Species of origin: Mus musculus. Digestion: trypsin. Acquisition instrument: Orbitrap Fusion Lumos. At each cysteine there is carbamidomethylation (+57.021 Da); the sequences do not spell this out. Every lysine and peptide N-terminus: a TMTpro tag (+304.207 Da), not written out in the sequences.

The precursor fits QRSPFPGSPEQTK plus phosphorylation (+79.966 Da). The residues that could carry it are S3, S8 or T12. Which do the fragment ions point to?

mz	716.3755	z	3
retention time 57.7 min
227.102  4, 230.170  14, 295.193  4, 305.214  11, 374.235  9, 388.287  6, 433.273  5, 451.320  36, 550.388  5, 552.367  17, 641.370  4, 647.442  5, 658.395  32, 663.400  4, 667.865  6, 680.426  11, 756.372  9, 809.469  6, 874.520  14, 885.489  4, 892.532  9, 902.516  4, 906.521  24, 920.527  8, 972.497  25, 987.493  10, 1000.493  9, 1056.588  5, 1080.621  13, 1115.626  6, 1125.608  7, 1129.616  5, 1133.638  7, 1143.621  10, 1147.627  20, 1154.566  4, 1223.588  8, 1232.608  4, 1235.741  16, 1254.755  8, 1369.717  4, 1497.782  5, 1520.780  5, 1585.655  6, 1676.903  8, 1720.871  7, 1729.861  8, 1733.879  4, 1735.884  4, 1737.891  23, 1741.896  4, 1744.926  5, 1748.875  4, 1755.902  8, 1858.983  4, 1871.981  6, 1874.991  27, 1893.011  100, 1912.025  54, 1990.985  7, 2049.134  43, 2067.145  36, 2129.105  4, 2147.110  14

The modification must be on S3, not on S8, to fit b3 at 756.372, b5 at 1000.493 and y8 at 1147.627. The ion evidence from y2 at 552.367, y5 at 906.521 and y8 at 1147.627 matches a modified S3 and not a modification on T12. The site of modification is S3; the peptide is QRS[+79.9663]PFPGSPEQTK.

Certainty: secure, 99%
Fragment ions: y1 = 451.320; y2 = 552.367; y3 = 680.426; y4 = 809.469; y5 = 906.521; y8 = 1147.627; b1 = 433.273; b2++ = 295.193; b3 = 756.372; b5 = 1000.493; b7 = 1154.566; y3-NH3 = 663.400; y8-H2O = 1129.616; b3-H3PO4 = 658.395; b5-H3PO4 = 902.516; b7-H3PO4 = 1056.588; b8-H3PO4 = 1143.621; b8-H2O = 1223.588; b10-H3PO4 = 1369.717; b11-H3PO4 = 1497.782; a5 = 972.497; prec = 2147.110; whole tag = 305.214